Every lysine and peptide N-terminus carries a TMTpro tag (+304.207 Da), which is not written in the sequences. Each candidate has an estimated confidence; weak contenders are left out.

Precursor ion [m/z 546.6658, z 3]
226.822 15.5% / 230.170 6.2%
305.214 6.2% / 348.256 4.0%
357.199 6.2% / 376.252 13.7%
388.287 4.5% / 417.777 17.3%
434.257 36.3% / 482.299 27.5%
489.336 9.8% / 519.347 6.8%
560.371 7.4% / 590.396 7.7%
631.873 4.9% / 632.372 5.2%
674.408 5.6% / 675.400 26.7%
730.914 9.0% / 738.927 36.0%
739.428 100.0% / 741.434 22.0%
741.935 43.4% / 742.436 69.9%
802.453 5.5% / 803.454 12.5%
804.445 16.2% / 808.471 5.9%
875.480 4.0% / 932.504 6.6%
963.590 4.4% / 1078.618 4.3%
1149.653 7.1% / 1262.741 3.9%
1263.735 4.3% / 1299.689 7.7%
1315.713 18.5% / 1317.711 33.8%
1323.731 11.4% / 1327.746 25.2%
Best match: ALADEAGVKR
How sure: confident, 99%
Alternatives: none found
Modified residues: only the fixed ones | Precursor error: -0.1 ppm | Explained intensity: 27% | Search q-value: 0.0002 | Protein match: Putative methyl accepting chemotaxis protein (Bd1340, Q6MNB9) | Taxon: Bdellovibrio bacteriovorus | Order taken from the database: V8-R10
Labelled peaks: 417.777 y5++ | 963.590 y6 | 482.299 y6++ | 1078.618 y7 | 1149.653 y8 | 1262.741 y9 | 631.873 y9++ | 376.252 b1 | 489.336 b2 | 560.371 b3 | 675.400 b4 | 804.445 b5 | 875.480 b6 | 932.504 b7 | 590.396 y2-NH3 | 348.256 a1 | 305.214 intact tag | 632.372 y9++ isotope | 1263.735 y9 isotope

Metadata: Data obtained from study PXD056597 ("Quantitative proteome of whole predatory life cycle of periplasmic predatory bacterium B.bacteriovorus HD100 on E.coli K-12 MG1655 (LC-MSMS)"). The biological material was derived from Bdellovibrio bacteriovorus HD100. The peptides come from proteins digested with trypsin. The measurements were made on Orbitrap Fusion Lumos.